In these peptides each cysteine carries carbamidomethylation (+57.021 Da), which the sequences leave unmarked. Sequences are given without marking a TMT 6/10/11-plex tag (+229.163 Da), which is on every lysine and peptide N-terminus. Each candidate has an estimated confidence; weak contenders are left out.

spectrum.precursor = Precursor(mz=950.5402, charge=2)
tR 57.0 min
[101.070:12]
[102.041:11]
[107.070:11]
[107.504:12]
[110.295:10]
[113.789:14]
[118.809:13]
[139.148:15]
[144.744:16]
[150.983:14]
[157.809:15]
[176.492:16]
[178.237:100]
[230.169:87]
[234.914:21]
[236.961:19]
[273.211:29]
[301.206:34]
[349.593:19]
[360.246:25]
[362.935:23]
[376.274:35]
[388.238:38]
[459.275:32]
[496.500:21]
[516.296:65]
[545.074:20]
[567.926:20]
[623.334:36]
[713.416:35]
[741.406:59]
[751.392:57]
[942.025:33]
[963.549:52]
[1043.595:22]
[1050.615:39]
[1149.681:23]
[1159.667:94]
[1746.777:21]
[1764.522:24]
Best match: ASAGPQPVLVQSCK
ID confidence: 0.99
Lower-ranked matches: n/a
Formula: C77[13C]8H144N20[15N]2O24S | Calculated mass: 1899.0654 Da | Precursor mass error: +0.3 ppm | Intensity explained: 63% | From protein: Talin 1 (TLN1, A0ABI7X3Y4) | Residues: 961-974 | Protein's organism: Felis catus | Precursor neutral mass: 1899.066 Da | Stretches of unproven order: P5-Q6, P7-V8, S12-C13
Annotation: imm Q = 101.070 | intact tag = 230.169 | a1 = 273.211 | b1 = 301.206 | a2 = 360.246 | y1 = 376.274 | b2 = 388.238 | b3 = 459.275 | b4 = 516.296 | y3 = 623.334 | a6 = 713.416 | b6 = 741.406 | y4 = 751.392 | p-NH3²⁺ = 942.025 | y6 = 963.549 | b9 = 1050.615 | b10 = 1149.681 | y8 = 1159.667

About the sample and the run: The sample is from Felis catus. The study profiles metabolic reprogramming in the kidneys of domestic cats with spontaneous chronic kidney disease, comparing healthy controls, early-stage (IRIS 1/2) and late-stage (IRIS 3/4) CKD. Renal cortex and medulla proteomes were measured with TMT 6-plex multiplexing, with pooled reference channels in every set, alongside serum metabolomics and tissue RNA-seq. Conditions of this sample: material: kidney cortex. The proteins had been digested by trypsin. Spectrometer: Orbitrap Fusion Lumos.